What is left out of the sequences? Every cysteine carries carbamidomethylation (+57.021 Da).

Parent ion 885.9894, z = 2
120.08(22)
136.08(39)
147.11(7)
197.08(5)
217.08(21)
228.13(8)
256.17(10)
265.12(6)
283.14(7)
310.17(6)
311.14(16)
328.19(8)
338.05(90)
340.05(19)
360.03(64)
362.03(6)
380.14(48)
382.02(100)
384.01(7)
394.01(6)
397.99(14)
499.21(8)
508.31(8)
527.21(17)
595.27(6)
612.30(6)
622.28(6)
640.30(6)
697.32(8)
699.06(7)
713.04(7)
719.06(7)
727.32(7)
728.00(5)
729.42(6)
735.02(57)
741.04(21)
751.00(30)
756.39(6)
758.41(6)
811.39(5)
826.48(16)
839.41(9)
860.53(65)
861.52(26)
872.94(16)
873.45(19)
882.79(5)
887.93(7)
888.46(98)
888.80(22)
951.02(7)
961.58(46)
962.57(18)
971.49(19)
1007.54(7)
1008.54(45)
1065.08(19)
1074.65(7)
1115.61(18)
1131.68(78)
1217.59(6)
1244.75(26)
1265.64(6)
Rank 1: SEYFLGLTPVGVVVYK
Posterior probability: 99%
Theoretical neutral mass: 1769.9604 Da
Precursor mass error: +2.2 ppm
Intensity explained: 32%
Bond coverage: 10 of 15
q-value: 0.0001
Source protein: Band 4.1-like protein 4A (Epb41l4a, A0A0G2JW20)
Position in protein: 245-260
Order taken from the database: S1-E2, P9-V12
Identified fragments:
120.08(22) = imm. F
136.08(39) = imm. Y
147.11(7) = y1
197.08(5) = none
217.08(21) = b2
228.13(8) = none
256.17(10) = VGV internal
265.12(6) = none
283.14(7) = none
310.17(6) = y2
311.14(16) = none
328.19(8) = none
338.05(90) = none
340.05(19) = none
360.03(64) = none
362.03(6) = none
380.14(48) = b3
382.02(100) = none
384.01(7) = none
394.01(6) = none
397.99(14) = none
499.21(8) = none
508.31(8) = y4
527.21(17) = b4
595.27(6) = none
612.30(6) = a5
622.28(6) = b5-H2O
640.30(6) = b5
697.32(8) = b6
699.06(7) = none
713.04(7) = none
719.06(7) = none
727.32(7) = none
728.00(5) = none
729.42(6) = none
735.02(57) = none
741.04(21) = none
751.00(30) = none
756.39(6) = none
758.41(6) = none
811.39(5) = none
826.48(16) = none
839.41(9) = none
860.53(65) = y8
861.52(26) = none
872.94(16) = none
873.45(19) = none
882.79(5) = none
887.93(7) = none
888.46(98) = none
888.80(22) = none
951.02(7) = none
961.58(46) = y9
962.57(18) = none
971.49(19) = none
1007.54(7) = none
1008.54(45) = none
1065.08(19) = none
1074.65(7) = y10
1115.61(18) = none
1131.68(78) = y11
1217.59(6) = none
1244.75(26) = y12
1265.64(6) = none

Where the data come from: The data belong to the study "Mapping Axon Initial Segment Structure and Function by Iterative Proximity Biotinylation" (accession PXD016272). The sample was obtained from Rattus norvegicus. Recorded for this sample: strain: Sprague-Dawley; material: primary hippocampal neurons; extract: streptavidin pull-down of biotinylated proteins. Cleavage enzyme: trypsin. Note that fragmentation was by HCD.